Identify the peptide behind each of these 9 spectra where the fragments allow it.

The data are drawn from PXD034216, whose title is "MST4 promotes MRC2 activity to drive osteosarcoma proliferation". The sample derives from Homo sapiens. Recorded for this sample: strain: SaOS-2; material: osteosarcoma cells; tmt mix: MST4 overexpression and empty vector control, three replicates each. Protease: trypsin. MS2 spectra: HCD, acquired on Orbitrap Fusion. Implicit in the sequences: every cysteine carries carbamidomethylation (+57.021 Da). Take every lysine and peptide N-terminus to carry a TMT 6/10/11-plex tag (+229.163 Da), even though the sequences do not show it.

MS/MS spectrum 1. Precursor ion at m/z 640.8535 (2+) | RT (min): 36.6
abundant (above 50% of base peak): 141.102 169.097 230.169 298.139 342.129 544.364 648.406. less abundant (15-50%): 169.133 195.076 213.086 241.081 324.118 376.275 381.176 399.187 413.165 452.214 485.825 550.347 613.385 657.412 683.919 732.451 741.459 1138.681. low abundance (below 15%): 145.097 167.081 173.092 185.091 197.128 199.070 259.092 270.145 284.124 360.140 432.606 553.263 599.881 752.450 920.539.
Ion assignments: no ion series assigned
Sequences that fit: no reliable match

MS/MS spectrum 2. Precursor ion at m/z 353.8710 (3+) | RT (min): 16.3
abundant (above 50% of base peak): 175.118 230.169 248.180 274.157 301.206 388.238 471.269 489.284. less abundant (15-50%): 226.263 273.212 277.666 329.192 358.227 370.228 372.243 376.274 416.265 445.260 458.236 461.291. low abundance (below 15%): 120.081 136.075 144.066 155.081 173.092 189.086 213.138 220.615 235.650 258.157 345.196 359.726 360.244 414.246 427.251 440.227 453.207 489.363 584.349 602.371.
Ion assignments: no ion series assigned
Sequences that fit: not identified

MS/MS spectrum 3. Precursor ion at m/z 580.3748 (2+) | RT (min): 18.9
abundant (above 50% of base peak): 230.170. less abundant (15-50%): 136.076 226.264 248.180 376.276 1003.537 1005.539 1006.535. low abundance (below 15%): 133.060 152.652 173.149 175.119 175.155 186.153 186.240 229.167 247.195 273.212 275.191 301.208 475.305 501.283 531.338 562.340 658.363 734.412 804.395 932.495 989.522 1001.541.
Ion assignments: no ion series assigned
Sequences that fit: no reliable match

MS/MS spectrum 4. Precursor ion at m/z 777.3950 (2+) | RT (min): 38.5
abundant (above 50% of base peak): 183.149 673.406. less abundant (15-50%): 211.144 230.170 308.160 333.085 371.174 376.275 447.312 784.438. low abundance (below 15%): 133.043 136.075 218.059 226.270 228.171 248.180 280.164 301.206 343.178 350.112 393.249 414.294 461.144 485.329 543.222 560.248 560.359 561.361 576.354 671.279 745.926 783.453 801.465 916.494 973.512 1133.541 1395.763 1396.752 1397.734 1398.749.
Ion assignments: no ion series assigned
Sequences that fit: no peptide assigned

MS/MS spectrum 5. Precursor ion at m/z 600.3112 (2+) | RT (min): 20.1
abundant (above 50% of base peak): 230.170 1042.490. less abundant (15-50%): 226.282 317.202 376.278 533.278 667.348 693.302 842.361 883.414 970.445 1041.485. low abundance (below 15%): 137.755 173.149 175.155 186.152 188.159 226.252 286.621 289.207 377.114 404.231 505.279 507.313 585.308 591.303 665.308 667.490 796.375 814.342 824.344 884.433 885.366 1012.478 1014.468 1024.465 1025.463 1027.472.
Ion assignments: no ion series assigned
Sequences that fit: no confident match

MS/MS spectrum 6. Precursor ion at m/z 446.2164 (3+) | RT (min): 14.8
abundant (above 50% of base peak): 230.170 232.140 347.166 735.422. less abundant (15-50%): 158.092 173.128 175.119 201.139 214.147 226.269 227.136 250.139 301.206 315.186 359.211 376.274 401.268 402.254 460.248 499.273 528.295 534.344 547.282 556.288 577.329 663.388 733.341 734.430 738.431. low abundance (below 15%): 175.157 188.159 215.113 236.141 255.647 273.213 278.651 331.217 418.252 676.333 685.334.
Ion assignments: no ion series assigned
Sequences that fit: none found

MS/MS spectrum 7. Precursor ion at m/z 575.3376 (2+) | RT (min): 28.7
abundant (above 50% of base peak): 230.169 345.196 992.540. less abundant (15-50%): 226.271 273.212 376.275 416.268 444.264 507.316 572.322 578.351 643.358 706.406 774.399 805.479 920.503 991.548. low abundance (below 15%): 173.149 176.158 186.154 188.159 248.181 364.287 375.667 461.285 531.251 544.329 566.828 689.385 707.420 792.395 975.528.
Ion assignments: no ion series assigned
Sequences that fit: not identified

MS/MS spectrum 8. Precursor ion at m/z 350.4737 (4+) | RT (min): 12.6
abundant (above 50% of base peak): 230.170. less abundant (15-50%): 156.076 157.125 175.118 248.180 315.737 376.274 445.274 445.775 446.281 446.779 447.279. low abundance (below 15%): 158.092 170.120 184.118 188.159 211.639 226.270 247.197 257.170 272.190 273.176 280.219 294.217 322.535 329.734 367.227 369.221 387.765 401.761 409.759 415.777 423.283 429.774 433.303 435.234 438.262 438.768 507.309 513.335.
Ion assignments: no ion series assigned
Sequences that fit: no peptide assigned

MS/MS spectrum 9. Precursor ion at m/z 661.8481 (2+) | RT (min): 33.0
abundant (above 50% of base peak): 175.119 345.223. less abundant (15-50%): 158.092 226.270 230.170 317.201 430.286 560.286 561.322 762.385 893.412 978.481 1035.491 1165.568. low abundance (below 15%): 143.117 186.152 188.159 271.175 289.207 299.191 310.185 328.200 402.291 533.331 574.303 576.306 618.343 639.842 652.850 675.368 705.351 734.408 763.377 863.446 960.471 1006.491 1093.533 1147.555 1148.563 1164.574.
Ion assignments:
y1 175.119
y3 345.223
y8 1006.491
b1 317.201
b5 863.446
b7 1035.491
b8 1148.563
y1-NH3 158.092
y2-NH3 271.175
y3-NH3 328.200
a1 289.207
whole tag 230.170
Sequences that fit:
1. SRMQMDGLR (60%)